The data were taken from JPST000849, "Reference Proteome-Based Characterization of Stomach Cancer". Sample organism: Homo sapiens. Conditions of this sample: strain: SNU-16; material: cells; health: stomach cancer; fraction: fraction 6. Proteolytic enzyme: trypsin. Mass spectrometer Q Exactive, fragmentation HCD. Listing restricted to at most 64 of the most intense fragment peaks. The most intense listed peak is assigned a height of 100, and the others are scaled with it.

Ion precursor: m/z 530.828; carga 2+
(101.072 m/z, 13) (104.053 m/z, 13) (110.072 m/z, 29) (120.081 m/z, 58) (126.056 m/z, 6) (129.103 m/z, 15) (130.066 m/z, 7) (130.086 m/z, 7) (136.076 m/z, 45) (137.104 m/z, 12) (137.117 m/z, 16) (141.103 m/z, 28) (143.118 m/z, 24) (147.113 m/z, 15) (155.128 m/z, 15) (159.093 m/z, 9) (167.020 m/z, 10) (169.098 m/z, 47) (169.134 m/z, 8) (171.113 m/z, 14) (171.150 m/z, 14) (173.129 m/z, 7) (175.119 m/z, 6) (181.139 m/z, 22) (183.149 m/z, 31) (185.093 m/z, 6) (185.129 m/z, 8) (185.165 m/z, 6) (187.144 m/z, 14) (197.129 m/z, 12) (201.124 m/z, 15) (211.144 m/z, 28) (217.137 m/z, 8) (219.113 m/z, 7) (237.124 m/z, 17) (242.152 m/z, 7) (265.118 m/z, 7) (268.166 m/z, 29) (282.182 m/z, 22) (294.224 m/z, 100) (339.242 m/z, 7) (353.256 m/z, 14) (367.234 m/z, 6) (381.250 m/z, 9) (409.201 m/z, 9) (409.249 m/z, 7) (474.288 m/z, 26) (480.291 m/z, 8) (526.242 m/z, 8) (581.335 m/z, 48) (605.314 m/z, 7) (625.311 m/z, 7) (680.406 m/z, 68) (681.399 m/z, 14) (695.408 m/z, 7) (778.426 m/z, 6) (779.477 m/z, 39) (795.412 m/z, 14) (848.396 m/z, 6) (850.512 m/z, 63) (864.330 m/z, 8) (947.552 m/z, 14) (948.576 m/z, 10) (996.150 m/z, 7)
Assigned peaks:
int PA-CO 141.10
int AV-CO 143.12
int PA 169.10
int AV 171.11
int VT-CO 173.13
y1 181.14
a2 183.15
int VT 201.12
b2 211.14
int PAV 268.17
b3 282.18
y2 294.22
a4 353.26
int PAVV 367.23
b4 381.25
y3 409.25
y9++ 474.29
y4 480.29
y5 581.34
y6 680.41
y7 779.48
y8 850.51
y9 947.55
Shortlist:
  LPAVVTADLR[+6.0201] (almost certain)
PTMs: a heavy SILAC label on R10; Chemical formula: C41[13C]6H83N13O14; Explained intensity: 57%; Bond coverage: 9 of 9; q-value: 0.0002